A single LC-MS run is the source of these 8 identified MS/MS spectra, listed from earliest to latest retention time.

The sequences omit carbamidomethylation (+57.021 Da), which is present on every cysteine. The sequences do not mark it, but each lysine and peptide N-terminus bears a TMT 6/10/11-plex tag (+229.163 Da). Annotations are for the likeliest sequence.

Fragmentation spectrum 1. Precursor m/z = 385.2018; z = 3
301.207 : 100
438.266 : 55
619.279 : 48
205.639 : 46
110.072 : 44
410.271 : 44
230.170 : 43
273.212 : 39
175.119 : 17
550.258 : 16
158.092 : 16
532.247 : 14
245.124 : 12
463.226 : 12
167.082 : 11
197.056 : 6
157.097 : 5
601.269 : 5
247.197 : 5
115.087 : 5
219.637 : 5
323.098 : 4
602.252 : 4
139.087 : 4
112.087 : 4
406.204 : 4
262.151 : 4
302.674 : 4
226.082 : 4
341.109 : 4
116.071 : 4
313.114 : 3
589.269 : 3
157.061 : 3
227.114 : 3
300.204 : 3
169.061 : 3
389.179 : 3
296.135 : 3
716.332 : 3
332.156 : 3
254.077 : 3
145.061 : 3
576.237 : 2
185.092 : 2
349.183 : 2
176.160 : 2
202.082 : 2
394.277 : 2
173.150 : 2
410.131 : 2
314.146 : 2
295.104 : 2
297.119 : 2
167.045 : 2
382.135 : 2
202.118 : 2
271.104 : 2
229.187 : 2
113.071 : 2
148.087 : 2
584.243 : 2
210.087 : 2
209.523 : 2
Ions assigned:
175.119  y1
262.151  y2
349.183  y3
406.204  y4
463.226  y5
550.258  y6
619.279  y7
716.332  y8
301.207  b1
438.266  b2
219.637  b2 2+
302.674  b4 2+
158.092  y1-NH3
245.124  y2-NH3
332.156  y3-NH3
389.179  y4-NH3
532.247  y6-H2O
601.269  y7-H2O
602.252  y7-NH3
273.212  a1
410.271  a2
139.087  internal PS[Dehydrated]-CO
145.061  internal SG
157.061  internal S[Dehydrated]S
167.082  internal PS[Dehydrated]
202.082  internal SGG
271.104  internal S[Dehydrated]SGG
110.072  imm. H
112.087  imm. R-NH3
230.170  tag ion
Plausible peptides: {"AHPS[Dehydrated]SGGSSR": "fairly high, 85%"}
Modified residues: dehydration on S4 | Molecular formula: C44[13C]4H77N16[15N]O16 | Intensity explained: 79% | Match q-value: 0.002 | Neutral mass: 1152.584 Da

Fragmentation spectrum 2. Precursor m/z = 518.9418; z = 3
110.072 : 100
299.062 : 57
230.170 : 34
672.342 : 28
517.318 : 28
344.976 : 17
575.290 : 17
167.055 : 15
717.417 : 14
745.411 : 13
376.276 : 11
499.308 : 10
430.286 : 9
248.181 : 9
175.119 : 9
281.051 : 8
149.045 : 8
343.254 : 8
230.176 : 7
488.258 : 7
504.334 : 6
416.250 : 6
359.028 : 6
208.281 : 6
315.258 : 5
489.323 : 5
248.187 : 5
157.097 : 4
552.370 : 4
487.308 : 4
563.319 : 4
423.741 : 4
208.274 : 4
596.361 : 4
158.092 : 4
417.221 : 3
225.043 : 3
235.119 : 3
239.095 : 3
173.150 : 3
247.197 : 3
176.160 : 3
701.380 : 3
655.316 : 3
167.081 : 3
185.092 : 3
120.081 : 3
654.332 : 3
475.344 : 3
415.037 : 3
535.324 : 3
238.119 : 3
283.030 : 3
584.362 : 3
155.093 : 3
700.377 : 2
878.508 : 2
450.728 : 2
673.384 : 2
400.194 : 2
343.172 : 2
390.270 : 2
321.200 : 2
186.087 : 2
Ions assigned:
175.119  y1
417.221  y4
488.258  y5
575.290  y6
672.342  y7
343.254  b1
430.286  b2
517.318  b3
745.411  b5
158.092  y1-NH3
343.172  y3-NH3
400.194  y4-NH3
654.332  y7-H2O
655.316  y7-NH3
499.308  b3-H2O
596.361  b4-H2O
315.258  a1
489.323  a3
717.417  a5
157.097  internal SP-CO
167.081  internal SP-H2O
185.092  internal SP
186.087  internal GQ
235.119  internal HP
110.072  imm. H
230.170  tag ion
Plausible peptides: {"ISSPMHPSAGGQR selected as M+1": "high, 99%"}
Modified residues: only the fixed ones | Molecular formula: C62[13C]4H109N20[15N]O20S | Intensity explained: 58% | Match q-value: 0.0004 | Neutral mass: 1553.804 Da (M+1 peak)

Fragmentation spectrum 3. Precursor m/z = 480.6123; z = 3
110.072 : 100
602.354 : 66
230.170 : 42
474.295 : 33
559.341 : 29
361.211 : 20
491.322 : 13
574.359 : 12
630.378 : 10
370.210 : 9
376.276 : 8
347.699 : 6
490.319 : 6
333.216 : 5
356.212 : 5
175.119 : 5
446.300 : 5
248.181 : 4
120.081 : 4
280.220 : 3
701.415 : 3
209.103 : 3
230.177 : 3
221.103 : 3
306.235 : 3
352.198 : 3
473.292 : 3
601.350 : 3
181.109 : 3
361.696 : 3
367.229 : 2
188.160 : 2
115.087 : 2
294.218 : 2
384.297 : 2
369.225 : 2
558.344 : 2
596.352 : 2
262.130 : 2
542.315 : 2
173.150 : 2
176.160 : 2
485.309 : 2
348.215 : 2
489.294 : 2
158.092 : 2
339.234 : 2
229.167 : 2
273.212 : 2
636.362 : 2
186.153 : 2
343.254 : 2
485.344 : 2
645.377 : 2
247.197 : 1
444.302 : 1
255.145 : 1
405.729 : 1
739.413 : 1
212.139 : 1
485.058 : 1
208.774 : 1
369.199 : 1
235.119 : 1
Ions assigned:
376.276  y1
490.319  y2
559.341  y3
630.378  y4
701.415  y5
361.211  b1
474.295  b2
602.354  b3
739.413  b4
370.210  b4 2+
405.729  b5 2+
473.292  y2-NH3
542.315  y3-NH3
361.696  b4-NH3 2+
333.216  a1
446.300  a2
574.359  a3
181.109  internal HA-CO
209.103  internal HA
110.072  imm. H
230.170  tag ion
Plausible peptides: {"MLQHAAS[Dehydrated]NK": "fairly high, 90%"}
Modified residues: dehydration on S7 | Molecular formula: C57[13C]8H108N16[15N]2O16S | Intensity explained: 77% | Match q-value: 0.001 | Neutral mass: 1438.815 Da

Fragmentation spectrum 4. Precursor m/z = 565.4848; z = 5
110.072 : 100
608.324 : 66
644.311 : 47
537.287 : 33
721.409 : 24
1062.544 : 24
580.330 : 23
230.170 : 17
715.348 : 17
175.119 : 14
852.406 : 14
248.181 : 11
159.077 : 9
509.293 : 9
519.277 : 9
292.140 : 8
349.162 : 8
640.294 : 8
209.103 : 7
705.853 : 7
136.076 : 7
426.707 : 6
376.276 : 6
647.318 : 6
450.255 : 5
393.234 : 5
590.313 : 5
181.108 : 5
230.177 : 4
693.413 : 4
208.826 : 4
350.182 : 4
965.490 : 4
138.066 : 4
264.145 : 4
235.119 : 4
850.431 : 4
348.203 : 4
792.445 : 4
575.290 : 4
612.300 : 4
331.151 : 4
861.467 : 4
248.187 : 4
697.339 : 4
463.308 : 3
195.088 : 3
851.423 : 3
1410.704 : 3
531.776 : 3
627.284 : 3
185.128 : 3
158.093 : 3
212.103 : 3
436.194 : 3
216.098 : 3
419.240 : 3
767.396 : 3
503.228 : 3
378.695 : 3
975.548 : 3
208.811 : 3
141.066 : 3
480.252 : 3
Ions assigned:
175.119  y1
575.290  y5
644.311  y6
715.348  y7
852.406  y8
426.707  y8 2+
965.490  y9
1062.544  y10
531.776  y10 2+
1410.704  y13
705.853  y13 2+
851.423  y16 2+
393.234  b1
450.255  b2
537.287  b3
608.324  b4
721.409  b5
792.445  b6
158.093  y1-NH3
627.284  y6-NH3
697.339  y7-H2O
519.277  b3-H2O
590.313  b4-H2O
861.467  b7-H2O
509.293  a3
580.330  a4
693.413  a5
141.066  internal AS[Dehydrated]
159.077  internal SA
181.108  internal HA-CO
185.128  internal AL
195.088  internal GH
209.103  internal HA
212.103  internal PN
216.098  internal GSA
235.119  internal HP
292.140  internal PGH
348.203  internal HPL
349.162  internal HPN
419.240  internal PLHA
640.294  internal PGHPNH
110.072  imm. H
136.076  imm. Y
230.170  tag ion
Plausible peptides: {"YGSALASAGDPGHPNHPLHAS[Dehydrated]QNSAR": "fairly high, 90%"}
Modified residues: dehydration on S21 | Molecular formula: C118[13C]4H184N39[15N]O38 | Intensity explained: 87% | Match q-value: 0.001 | Neutral mass: 2822.388 Da

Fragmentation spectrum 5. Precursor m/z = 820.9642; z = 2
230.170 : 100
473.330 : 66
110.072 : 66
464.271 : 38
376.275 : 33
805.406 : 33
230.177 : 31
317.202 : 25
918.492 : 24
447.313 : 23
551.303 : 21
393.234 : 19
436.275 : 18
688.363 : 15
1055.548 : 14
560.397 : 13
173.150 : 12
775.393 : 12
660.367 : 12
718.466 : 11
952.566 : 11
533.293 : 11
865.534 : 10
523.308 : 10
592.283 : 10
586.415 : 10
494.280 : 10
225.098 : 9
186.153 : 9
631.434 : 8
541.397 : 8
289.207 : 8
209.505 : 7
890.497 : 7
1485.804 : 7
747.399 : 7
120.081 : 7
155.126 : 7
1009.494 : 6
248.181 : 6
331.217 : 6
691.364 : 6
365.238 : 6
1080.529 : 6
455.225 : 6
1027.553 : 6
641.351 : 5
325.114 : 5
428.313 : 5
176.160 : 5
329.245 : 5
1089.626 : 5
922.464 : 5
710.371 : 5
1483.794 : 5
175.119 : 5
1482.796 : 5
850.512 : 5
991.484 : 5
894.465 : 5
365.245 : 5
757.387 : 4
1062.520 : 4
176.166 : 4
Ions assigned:
376.275  y1
447.313  y2
560.397  y3
631.434  y4
718.466  y5
865.534  y6
952.566  y7
1089.626  y8
317.202  b1
464.271  b2
551.303  b3
688.363  b4
775.393  b5
922.464  b6
1009.494  b7
1080.529  b8
533.293  b3-H2O
757.387  b5-H2O
991.484  b7-H2O
1062.520  b8-H2O
289.207  a1
436.275  a2
523.308  a3
660.367  a4
747.399  a5
894.465  a6
225.098  internal SH
110.072  imm. H
120.081  imm. F
230.170  tag ion
Plausible peptides: {"SFSHSFSALAK selected as M+1": "high, 99%"}
Modified residues: only the fixed ones | Molecular formula: C70[13C]8H120N16[15N]2O20 | Intensity explained: 58% | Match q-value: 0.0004 | Neutral mass: 1639.914 Da (M+1 peak)

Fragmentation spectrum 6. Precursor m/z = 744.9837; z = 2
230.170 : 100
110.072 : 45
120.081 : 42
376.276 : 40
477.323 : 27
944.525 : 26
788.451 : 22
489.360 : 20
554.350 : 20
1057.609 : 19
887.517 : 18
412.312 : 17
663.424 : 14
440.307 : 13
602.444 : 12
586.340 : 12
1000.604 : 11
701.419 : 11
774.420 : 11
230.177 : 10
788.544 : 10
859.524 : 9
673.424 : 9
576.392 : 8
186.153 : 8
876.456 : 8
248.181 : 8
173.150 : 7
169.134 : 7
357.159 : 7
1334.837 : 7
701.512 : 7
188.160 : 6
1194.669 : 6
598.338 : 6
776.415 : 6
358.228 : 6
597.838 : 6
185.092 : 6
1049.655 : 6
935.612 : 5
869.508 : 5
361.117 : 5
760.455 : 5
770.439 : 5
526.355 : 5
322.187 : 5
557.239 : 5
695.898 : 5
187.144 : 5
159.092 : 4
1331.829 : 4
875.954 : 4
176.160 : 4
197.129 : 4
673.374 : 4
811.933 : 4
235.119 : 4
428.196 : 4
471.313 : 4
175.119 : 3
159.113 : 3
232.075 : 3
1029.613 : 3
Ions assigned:
376.276  y1
489.360  y2
602.444  y3
701.512  y4
788.544  y5
935.612  y6
1049.655  y7
440.307  b2
554.350  b3
701.419  b4
788.451  b5
887.517  b6
1000.604  b7
770.439  b5-H2O
869.508  b6-H2O
412.312  a2
526.355  a3
673.424  a4
760.455  a5
859.524  a6
120.081  imm. F
230.170  tag ion
Plausible peptides: {"PINFSVILK": "high, 99%"}
Modified residues: only the fixed ones | Molecular formula: C66[13C]8H123N13[15N]2O16 | Intensity explained: 53% | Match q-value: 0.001 | Neutral mass: 1487.953 Da

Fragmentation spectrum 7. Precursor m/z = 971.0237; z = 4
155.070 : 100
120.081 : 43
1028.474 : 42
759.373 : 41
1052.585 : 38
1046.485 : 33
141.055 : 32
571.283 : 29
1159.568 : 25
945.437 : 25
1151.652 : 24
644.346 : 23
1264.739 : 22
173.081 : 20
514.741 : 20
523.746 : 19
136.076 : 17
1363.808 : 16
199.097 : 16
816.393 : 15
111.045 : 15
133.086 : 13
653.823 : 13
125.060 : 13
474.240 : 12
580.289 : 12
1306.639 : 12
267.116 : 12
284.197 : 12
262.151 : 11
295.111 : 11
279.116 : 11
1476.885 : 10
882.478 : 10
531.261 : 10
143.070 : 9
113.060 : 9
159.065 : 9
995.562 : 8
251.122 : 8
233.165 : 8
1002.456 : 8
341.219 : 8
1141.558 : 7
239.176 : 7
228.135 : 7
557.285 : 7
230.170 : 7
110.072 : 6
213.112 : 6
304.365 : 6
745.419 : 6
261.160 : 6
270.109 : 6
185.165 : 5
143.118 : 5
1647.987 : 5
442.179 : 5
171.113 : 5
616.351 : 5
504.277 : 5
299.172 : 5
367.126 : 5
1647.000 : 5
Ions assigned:
262.151  y2
504.277  y4
745.419  y6
882.478  y7
995.562  y8
1052.585  y9
1151.652  y10
1264.739  y11
1363.808  y12
1476.885  y13
1647.000  y15
474.240  b2
531.261  b3
644.346  b4
759.373  b5
816.393  b6
945.437  b7
1046.485  b8
1159.568  b9
1306.639  b10
1028.474  b8-H2O
1141.558  b9-H2O
616.351  a4
143.118  internal GL-CO
171.113  internal GL
228.135  internal GLG
233.165  internal IF-CO
251.122  internal FM-CO
261.160  internal IF
267.116  internal MY-CO
279.116  internal FM
284.197  internal LGL
295.111  internal MY
299.172  internal AGLG
341.219  internal GLGL
442.179  internal FMY
110.072  imm. H
120.081  imm. F
136.076  imm. Y
230.170  tag ion
Plausible peptides: {"EDGLDGETIFMYMFLAGLGLLVIVGLHQLLESR selected as M+2": "high, 99%"}
Modified residues: only the fixed ones | Molecular formula: C175[13C]4H285N40[15N]O50S2 | Intensity explained: 60% | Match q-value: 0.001 | Neutral mass: 3880.066 Da (M+2 peak)

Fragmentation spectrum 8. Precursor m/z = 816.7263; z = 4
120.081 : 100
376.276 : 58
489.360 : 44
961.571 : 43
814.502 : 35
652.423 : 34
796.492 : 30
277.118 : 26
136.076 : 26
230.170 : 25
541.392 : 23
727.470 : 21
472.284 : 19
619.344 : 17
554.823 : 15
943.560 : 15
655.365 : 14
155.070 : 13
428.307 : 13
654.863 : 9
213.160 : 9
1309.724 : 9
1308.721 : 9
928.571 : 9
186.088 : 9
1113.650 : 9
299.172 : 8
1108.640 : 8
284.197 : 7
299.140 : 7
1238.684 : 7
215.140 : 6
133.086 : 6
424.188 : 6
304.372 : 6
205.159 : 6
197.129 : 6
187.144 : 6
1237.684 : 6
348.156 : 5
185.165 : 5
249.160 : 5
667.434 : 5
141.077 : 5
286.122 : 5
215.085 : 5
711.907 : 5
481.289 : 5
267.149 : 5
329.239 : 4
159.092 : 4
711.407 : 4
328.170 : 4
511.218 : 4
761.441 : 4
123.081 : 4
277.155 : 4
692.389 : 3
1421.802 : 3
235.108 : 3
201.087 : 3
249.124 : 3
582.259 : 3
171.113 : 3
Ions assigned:
376.276  y1
489.360  y2
652.423  y3
928.571  y5
1113.650  y7
329.239  b1
428.307  b2
541.392  b3
727.470  b4
814.502  b5
961.571  b6
1108.640  b7
1237.684  b8
1308.721  b9
1421.802  b10
796.492  b5-H2O
943.560  b6-H2O
171.113  internal VA
185.165  internal VL-CO
186.088  internal GQ
187.144  internal TL-CO
197.129  internal TL-H2O
201.087  internal EA
213.160  internal VL
215.140  internal TL
235.108  internal SF
249.124  internal FE-CO
249.160  internal IY-CO
277.118  internal FE
277.155  internal IY
284.197  internal ALV
299.172  internal LGQ
348.156  internal FEA
424.188  internal FFE
511.218  internal SFFE
120.081  imm. F
136.076  imm. Y
159.092  imm. W
230.170  tag ion
1238.684  b8 iso1
1309.724  b9 iso1
Plausible peptides: {"VVLWSFFEALVLVAMTLGQIYYLK selected as M+2": "high, 99%"}
Modified residues: only the fixed ones | Molecular formula: C155[13C]8H251N29[15N]2O36S | Intensity explained: 80% | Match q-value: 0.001 | Neutral mass: 3262.876 Da (M+2 peak)

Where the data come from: The sample was obtained from Homo sapiens. The protease here was trypsin. Fragmentation: HCD; instrument: Q Exactive HF.